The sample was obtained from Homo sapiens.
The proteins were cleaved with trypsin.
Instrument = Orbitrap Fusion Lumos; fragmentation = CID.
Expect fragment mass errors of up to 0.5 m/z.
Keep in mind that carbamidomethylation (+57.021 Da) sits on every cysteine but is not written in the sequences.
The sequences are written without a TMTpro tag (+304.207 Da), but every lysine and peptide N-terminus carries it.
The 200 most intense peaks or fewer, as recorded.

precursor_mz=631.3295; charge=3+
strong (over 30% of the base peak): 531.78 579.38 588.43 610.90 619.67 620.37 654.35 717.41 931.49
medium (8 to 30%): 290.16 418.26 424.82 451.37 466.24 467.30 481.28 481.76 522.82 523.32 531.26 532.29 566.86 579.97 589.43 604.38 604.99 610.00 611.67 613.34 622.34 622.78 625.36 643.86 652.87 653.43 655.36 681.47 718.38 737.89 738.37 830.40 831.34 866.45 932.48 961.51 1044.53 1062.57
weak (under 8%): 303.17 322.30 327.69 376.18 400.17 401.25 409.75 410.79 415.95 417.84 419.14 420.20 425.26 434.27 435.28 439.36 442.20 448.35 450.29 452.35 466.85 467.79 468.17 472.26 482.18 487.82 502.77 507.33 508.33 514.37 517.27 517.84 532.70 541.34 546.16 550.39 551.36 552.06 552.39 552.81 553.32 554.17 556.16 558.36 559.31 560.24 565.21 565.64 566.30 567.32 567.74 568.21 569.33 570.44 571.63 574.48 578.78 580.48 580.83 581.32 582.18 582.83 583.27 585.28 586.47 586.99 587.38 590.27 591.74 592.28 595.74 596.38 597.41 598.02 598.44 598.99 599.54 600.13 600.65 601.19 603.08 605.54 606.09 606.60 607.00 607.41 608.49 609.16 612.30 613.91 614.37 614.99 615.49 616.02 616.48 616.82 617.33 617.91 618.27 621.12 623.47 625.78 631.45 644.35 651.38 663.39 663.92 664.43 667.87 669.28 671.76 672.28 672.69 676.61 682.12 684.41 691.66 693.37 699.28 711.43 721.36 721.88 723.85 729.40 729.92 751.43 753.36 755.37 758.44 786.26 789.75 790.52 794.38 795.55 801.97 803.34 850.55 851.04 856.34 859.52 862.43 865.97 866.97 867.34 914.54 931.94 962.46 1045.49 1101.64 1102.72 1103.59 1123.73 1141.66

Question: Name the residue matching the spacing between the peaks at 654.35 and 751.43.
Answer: The difference is 97.08, which corresponds to proline (P), residue mass 97.05.

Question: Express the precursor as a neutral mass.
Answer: 1890.967 Da, which is the difference m/z − 1.00728 multiplied by 3.

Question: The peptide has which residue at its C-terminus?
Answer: Arginine, i.e. R.

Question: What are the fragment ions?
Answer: y2 = 290.16, y3 = 418.26, y4 = 531.26, y6 = 717.41, y8 = 931.49, y8^2 = 466.24, y10 = 1141.66, y11^2 = 619.67, b2 = 507.33, b3 = 654.35, b4 = 751.43, b6 = 961.51, b7 = 1062.57, b7^2 = 531.78, b9^2 = 652.87, b10^2 = 681.47, b11^2 = 737.89, y11-H2O^2 = 610.90, b8-H2O^2 = 579.38, b9-H2O^2 = 643.86, y9^2 or b7-H2O^2 = 522.82, y5 or b8^2 = 588.43, y7 or b5-H2O = 830.40, y9 or b7-H2O = 1044.53, p-H2O^3 = 625.36, y3 M+1 = 419.14, b2 M+1 = 508.33, b3 M+1 = 655.36, y6 M+1 = 718.38, b6 M+1 = 962.46

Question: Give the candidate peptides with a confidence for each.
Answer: SDM[+15.9949]PPLTLEGIQDR
Conf.: very strong

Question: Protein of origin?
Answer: Acyl carrier protein, mitochondrial (NDUFAB1, O14561), residues 69 to 82.

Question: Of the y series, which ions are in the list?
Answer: y2, y3, y4, y6, y8, y10 and y11.

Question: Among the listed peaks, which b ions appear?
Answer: b2, b3, b4, b6, b7, b9, b10 and b11.

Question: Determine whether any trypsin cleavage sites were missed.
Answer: Missed cleavages: none.